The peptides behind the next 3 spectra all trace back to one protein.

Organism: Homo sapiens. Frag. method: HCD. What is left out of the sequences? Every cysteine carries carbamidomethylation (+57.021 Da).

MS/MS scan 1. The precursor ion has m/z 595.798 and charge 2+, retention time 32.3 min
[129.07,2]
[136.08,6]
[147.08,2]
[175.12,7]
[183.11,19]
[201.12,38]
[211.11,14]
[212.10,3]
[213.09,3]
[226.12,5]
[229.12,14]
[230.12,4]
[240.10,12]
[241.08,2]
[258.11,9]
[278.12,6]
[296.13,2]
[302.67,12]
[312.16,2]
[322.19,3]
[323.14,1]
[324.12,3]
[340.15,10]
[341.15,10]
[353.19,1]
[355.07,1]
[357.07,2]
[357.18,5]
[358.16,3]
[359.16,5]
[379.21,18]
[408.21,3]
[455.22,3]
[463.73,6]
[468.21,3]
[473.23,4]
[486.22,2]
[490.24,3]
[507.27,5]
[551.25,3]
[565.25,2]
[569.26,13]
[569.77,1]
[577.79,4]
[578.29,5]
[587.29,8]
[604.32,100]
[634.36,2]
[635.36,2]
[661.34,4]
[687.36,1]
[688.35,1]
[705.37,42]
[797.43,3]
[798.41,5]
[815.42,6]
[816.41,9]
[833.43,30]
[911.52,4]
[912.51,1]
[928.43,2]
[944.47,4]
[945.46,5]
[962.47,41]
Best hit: EVEQTPQGFR
ID confidence: 99%
Marked peaks: 175.12 y1+, 322.19 y2+, 379.21 y3+, 507.27 y4+, 604.32 y5+, 302.67 y5++, 705.37 y6+, 353.19 y6++, 833.43 y7+, 962.47 y8+, 229.12 b2+, 358.16 b3+, 486.22 b4+, 490.24 y4-NH3+, 587.29 y5-NH3+, 687.36 y6-H2O+, 815.42 y7-H2O+, 816.41 y7-NH3+, 408.21 y7-H2O++, 944.47 y8-H2O+, 473.23 y8-NH3++, 211.11 b2-H2O+, 340.15 b3-H2O+, 468.21 b4-H2O+, 569.26 b5-H2O+, 201.12 a2+, 212.10 internal-QT-H2O, 226.12 internal-PQ, 230.12 internal-QT, 240.10 internal-EQ-H2O, 258.11 internal-EQ, 341.15 internal-EQT-H2O, 357.18 internal-VEQ, 359.16 internal-EQT, 945.46 y8-H2O+ iso1

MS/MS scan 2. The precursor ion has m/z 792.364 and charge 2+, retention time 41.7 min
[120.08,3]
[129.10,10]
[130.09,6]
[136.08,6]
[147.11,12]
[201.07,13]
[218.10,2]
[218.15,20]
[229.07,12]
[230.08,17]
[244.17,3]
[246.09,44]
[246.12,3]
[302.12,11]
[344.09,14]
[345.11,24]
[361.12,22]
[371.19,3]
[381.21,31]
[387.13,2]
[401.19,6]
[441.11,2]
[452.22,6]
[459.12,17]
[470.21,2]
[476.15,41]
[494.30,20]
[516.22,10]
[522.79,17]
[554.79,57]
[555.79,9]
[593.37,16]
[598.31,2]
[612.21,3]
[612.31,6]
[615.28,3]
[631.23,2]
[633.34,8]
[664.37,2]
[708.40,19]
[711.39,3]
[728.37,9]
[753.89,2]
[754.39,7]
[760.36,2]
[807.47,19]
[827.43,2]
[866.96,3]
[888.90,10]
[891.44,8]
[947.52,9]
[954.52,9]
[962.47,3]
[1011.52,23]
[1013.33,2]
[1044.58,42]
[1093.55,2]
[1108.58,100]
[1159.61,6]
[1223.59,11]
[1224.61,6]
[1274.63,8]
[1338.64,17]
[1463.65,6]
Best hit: MNDDPGM[Oxidation]VDVLYAK
ID confidence: 99%
Marked peaks: 147.11 y1+, 218.15 y2+, 381.21 y3+, 494.30 y4+, 593.37 y5+, 708.40 y6+, 807.47 y7+, 1011.52 y9+, 1108.58 y10+, 554.79 y10++, 612.31 y11++, 1338.64 y12+, 246.09 b2+, 361.12 b3+, 476.15 b4+, 129.10 y1-H2O+, 130.09 y1-NH3+, 947.52 y9-CH4SO+, 1044.58 y10-CH4SO+, 522.79 y10-CH4SO++, 1159.61 y11-CH4SO+, 1274.63 y12-CH4SO+, 229.07 b2-NH3+, 344.09 b3-NH3+, 459.12 b4-NH3+, 612.21 b6-H2O+, 218.10 a2+, 760.36 precursor-CH4SO++, 230.08 internal-ND, 302.12 internal-PGM[Oxidation], 345.11 internal-NDD, 401.19 internal-PGM[Oxidation]V, 516.22 internal-PGM[Oxidation]VD, 615.28 internal-PGM[Oxidation]VDV, 136.08 Imm-Y

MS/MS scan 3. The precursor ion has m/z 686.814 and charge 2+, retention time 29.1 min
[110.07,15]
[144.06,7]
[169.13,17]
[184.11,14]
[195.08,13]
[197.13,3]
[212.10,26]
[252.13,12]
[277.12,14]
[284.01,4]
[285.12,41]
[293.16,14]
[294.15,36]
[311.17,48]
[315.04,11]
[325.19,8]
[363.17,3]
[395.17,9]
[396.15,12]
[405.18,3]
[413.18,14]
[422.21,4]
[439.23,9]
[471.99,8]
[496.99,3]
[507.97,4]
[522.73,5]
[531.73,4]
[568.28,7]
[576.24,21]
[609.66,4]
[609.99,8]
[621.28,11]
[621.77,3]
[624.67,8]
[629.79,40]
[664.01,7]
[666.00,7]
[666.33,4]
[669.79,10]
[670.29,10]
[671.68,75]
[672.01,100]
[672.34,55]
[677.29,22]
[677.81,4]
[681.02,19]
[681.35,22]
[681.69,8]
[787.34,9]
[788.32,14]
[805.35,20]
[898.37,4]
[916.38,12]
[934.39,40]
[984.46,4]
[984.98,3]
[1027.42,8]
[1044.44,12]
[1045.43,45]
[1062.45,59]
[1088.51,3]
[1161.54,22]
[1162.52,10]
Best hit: NPVQEQTYQHE
ID confidence: 99%
Marked peaks: 285.12 y2+, 413.18 y3+, 576.24 y4+, 677.29 y5+, 805.35 y6+, 934.39 y7+, 1062.45 y8+, 531.73 y8++, 629.79 y10++, 212.10 b2+, 311.17 b3+, 439.23 b4+, 568.28 b5+, 1088.51 b9+, 395.17 y3-H2O+, 396.15 y3-NH3+, 787.34 y6-H2O+, 788.32 y6-NH3+, 916.38 y7-H2O+, 1044.44 y8-H2O+, 1045.43 y8-NH3+, 522.73 y8-H2O++, 621.28 y10-NH3++, 195.08 b2-NH3+, 293.16 b3-H2O+, 294.15 b3-NH3+, 422.21 b4-NH3+, 184.11 a2+, 677.81 precursor-H2O++, 169.13 internal-PV-CO, 197.13 internal-PV, 325.19 internal-PVQ, 110.07 Imm-H

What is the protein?
Activating signal cointegrator 1 complex subunit 1 (ASCC1, Q8N9N2).

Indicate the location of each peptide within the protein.
NPVQEQTYQHE (19-29), EVEQTPQGFR (51-60), MNDDPGMVDVLYAK (255-268).

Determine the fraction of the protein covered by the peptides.
Covered: 35 of 400 residues = 9%.